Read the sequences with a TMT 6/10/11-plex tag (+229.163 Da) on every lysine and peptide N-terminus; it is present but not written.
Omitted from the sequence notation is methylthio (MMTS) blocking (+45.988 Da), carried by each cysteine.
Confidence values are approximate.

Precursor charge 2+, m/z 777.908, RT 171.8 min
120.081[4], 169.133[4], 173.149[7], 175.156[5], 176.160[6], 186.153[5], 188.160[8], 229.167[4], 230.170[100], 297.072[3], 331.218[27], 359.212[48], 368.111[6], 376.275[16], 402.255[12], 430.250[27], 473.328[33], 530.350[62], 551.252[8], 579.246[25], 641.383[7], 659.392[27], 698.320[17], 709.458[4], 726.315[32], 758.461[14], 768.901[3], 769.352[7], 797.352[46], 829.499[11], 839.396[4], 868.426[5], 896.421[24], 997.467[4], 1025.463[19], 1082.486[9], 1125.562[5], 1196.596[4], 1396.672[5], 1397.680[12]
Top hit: EACFAVEGPK (prob. 99%)
Modified residues: only the fixed ones
Chemical formula: C63[13C]8H113N13[15N]2O19S2
Theoretical neutral mass: 1553.7988 Da
Matched intensity: 90%
Bond coverage: 9 of 9
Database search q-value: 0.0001
Observed mass: 1553.801 Da
Stretches of unproven order: none
Peak identities:
- tag ion, 230.170
- y3, 530.350
- b1, 359.212
- b5, 797.352
- y2, 473.328
- b4, 726.315
- b2, 430.250
- y4, 659.392
- a1, 331.218
- b3, 579.246
- b6, 896.421
- b7, 1025.463
- a4, 698.320
- y1, 376.275
- y5, 758.461
- a2, 402.255
- y6, 829.499
- b8, 1082.486
- a3, 551.252
- y4-18, 641.383
- a5, 769.352
- int(ACF), 368.111
- y8, 1125.562
- a6, 868.426
- y9, 1196.596
- a7, 997.467
- F immonium, 120.081
- int(CF), 297.072
- p-18^2+, 768.901

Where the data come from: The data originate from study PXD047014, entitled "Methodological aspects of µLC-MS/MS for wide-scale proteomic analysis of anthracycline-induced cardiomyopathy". Taxonomy: Oryctolagus cuniculus. LV myocardium lysed in SDC/urea, TCEP/MMTS, acetone precipitation, Lys-C/trypsin digestion, TMT 10-plex labelling and pooling, high-pH reversed-phase fractionation, microflow (HALO C18, 1 mm) or nanoflow LC on Q Exactive Plus, positive mode MS2. Sample details: strain: New Zealand White; material: left ventricular myocardium; tmt channels: daunorubicin-treated and saline control, 3 animals each. The digestion used trypsin. MS/MS fragmentation: HCD.